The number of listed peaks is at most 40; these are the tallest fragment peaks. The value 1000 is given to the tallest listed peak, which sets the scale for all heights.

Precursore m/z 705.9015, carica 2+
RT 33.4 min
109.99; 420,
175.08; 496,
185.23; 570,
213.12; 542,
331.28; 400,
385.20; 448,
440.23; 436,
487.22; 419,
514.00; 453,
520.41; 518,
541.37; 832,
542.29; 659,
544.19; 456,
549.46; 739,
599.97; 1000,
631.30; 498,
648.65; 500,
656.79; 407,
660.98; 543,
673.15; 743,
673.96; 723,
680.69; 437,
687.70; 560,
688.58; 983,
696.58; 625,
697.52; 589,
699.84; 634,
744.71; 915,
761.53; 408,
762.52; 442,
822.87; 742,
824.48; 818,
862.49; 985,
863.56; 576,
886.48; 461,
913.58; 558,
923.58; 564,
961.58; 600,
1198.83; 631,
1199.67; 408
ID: VLTALEQHTSIAK (probable, 95%)
Calculated monoisotopic mass: 1409.7878 Da
Precursor mass error: +0.4 ppm
Share of listed intensity explained: 28%
Backbone bonds with an ion: 5 of 12
Protein match: Uncharacterized protein (TGME49_287180, S8F8A7)
Precursor neutral mass: 1409.788 Da
Order not fixed by the main ion series: V1-L2, E6-S10, I11-K13
Marked peaks:
  331.28 y3
  913.58 y8
  514.00 y9^2+
  549.46 y10^2+
  1198.83 y11
  599.97 y11^2+
  213.12 b2
  385.20 b4
  185.23 a2
  656.79 y12^2+ or y6
  109.99 imm. H
  1199.67 y11 isotope

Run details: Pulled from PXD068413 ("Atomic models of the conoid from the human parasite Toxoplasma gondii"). The sample was prepared from Toxoplasma gondii. Proteolytic enzyme: trypsin. Instrument for these spectra: Orbitrap Eclipse. Fragment masses are of low resolution, good to about 0.5 m/z.